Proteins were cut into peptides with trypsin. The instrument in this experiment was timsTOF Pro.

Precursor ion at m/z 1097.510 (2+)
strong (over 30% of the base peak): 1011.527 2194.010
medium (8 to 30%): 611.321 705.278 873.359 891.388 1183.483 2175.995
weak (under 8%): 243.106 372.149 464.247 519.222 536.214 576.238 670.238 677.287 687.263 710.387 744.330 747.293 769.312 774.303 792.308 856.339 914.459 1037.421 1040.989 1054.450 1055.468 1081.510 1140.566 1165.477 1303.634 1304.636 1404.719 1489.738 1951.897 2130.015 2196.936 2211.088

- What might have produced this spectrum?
  NQEFGESVYEPGFVFVM[Oxidation]AK, secure

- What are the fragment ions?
  464.25: y4, 611.32: y5, 710.39: y6, 914.46: y8, 1011.53: y9, 1140.57: y10, 1303.63: y11, 1489.74: y13, 1951.90: y17, 243.11: b2, 372.15: b3, 519.22: b4, 576.24: b5, 705.28: b6, 792.31: b7, 891.39: b8, 1054.45: b9, 1183.48: b10, 687.26: b6-H2O, 774.30: b7-H2O, 873.36: b8-H2O, 1037.42: b9-NH3, 1165.48: b10-H2O, 677.29: a6, 2194.01: precursor, 1304.64: y11 13C

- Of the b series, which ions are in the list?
  b2, b3, b4, b5, b6, b7, b8, b9 and b10.

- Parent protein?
  Peptidase A1 domain-containing protein (LOC118938828, A0A8C7PGZ0, Oncorhynchus mykiss), residues 167 to 185; number of other genes with the same peptide: 2.